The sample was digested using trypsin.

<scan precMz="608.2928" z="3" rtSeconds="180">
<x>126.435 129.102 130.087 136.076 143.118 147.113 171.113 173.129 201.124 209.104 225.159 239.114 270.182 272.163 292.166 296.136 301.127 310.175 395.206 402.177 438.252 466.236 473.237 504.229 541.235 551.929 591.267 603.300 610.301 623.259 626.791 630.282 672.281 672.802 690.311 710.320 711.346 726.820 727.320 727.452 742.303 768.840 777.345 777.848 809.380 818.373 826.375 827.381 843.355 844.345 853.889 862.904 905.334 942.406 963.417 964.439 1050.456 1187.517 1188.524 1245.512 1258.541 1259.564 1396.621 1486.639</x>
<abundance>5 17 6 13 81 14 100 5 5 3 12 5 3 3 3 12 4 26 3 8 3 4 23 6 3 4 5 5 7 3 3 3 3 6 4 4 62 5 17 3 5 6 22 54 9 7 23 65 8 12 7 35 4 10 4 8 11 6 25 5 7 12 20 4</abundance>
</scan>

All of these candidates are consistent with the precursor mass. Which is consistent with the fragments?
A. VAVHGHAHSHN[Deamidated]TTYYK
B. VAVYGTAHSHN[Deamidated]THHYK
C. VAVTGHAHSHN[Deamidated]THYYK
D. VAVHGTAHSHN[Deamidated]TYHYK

The answer is VAVTGHAHSHN[Deamidated]THYYK, option C. Per candidate, the matched b and y ions number 6 for A, 5 for B, 14 for C and 12 for D.

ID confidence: 98%
Fragment matches: 171.11 = b2+; 143.12 = a2+; 711.35 = y5+; 310.18 = y2+; 473.24 = y3+; 826.38 = y6+; 777.35 = y13++; 129.10 = y1-H2O+; 147.11 = y1+; 136.08 = immonium Y; 296.14 = internal TGH; 1050.46 = y8+; 402.18 = internal THY; 853.89 = y15-NH3++; 1258.54 = y10+; 818.37 = y14-NH3++; 610.30 = y4+; 768.84 = y13-NH3++; 1187.52 = y9+; 130.09 = y1-NH3+; 726.82 = y12++; 173.13 = internal VT-CO; 201.12 = internal VT; 239.11 = internal TH; 963.42 = y7+; 301.13 = internal HY; 292.17 = y2-H2O+; 270.18 = b3+; 209.10 = internal HA